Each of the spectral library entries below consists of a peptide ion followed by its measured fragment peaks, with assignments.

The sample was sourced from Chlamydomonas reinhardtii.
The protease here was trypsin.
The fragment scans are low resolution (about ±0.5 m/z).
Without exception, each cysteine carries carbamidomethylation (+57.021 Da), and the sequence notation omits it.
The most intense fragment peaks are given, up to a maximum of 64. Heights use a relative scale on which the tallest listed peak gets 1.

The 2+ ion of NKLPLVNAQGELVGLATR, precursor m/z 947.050
321.24 [0.02]
338.21 [0.02] "b3-H2O"
356.32 [0.05] "b3"
436.17 [0.02]
517.31 [0.04] "y5"
665.51 [0.03] "b6"
729.52 [0.02] "y7"
769.66 [0.08] "y15²⁺"
770.39 [0.02]
772.64 [0.04]
773.55 [0.04]
798.10 [0.02]
825.87 [0.04]
826.56 [0.08]
841.70 [0.02]
847.09 [1.00]
847.93 [0.17]
848.64 [0.03]
850.65 [0.02]
852.54 [0.05]
853.44 [0.02]
904.07 [0.02]
906.85 [0.04]
911.75 [0.02]
912.70 [0.02]
915.58 [0.08] "y9"
916.60 [0.04] "y9+i"
917.41 [0.02]
919.98 [0.02]
920.88 [0.02]
926.22 [0.07]
927.41 [0.02]
929.41 [0.05]
930.27 [0.05]
938.84 [0.04]
993.95 [0.04]
995.72 [0.02]
1012.59 [0.06]
1013.60 [0.03]
1036.87 [0.03]
1037.81 [0.03]
1043.62 [0.03] "y10"
1044.65 [0.02] "y10+i"
1081.19 [0.02]
1082.33 [0.02]
1083.32 [0.02]
1102.67 [0.02]
1114.76 [0.04] "y11"
1115.68 [0.04]
1116.80 [0.02]
1141.55 [0.02]
1204.10 [0.03]
1228.73 [0.10] "y12"
1229.71 [0.06] "y12+i"
1230.73 [0.02]
1252.85 [0.07]
1327.90 [0.03] "y13"
1328.78 [0.02] "y13+i"
1329.75 [0.02]
1537.99 [0.24] "y15"
1538.98 [0.24] "y15+i"
1540.01 [0.10]
1651.02 [0.02] "y16"
1651.99 [0.02] "y16+i"
Estimated probability: 99%

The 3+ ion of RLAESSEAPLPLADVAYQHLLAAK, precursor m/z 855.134
397.30 [0.07]
430.11 [0.08]
557.45 [0.04]
576.54 [0.05] "b11²⁺"
603.45 [0.04]
633.02 [0.05] "b12²⁺"
650.72 [0.05] "y12²⁺"
652.22 [0.42]
653.10 [0.16]
719.07 [0.17]
719.93 [0.42]
726.11 [0.07] "b14²⁺"
734.43 [0.05]
753.94 [0.04]
755.69 [0.27] "y14²⁺"
773.45 [0.06] "b7"
780.61 [0.05] "y7"
810.99 [0.04] "b16²⁺"
816.42 [0.12] "a8"
826.34 [0.13]
827.68 [0.07]
828.59 [0.05]
833.52 [0.06]
835.16 [0.08]
836.22 [0.05]
836.94 [0.14]
837.64 [0.13]
842.76 [0.05]
844.51 [0.12] "b8"
845.60 [0.08] "b8+i"
869.68 [0.06]
877.20 [0.14]
878.08 [0.04]
889.79 [0.13]
943.68 [0.17] "y8"
944.87 [0.10] "y8+i"
945.76 [0.08]
964.52 [0.09]
967.33 [0.06]
969.30 [0.11]
1004.44 [0.32] "y19²⁺"
1005.52 [0.25]
1014.65 [0.19] "y9"
1015.69 [0.09] "y9+i"
1025.31 [0.06] "b19²⁺"
1054.66 [0.33] "b10"
1055.63 [0.16] "b10+i"
1074.66 [0.05]
1077.53 [0.31]
1078.39 [1.00]
1079.31 [0.86]
1080.40 [0.24]
1081.81 [0.10] "b20²⁺"
1082.61 [0.05]
1138.41 [0.14] "b21²⁺"
1139.16 [0.04]
1173.92 [0.12] "b22²⁺"
1209.44 [0.11] "b23²⁺"
1228.77 [0.09] "y11"
1229.77 [0.05] "y11+i"
1299.82 [0.07] "y12"
1303.79 [0.05]
1305.74 [0.05]
1509.95 [0.06] "y14"
Estimated probability: 99%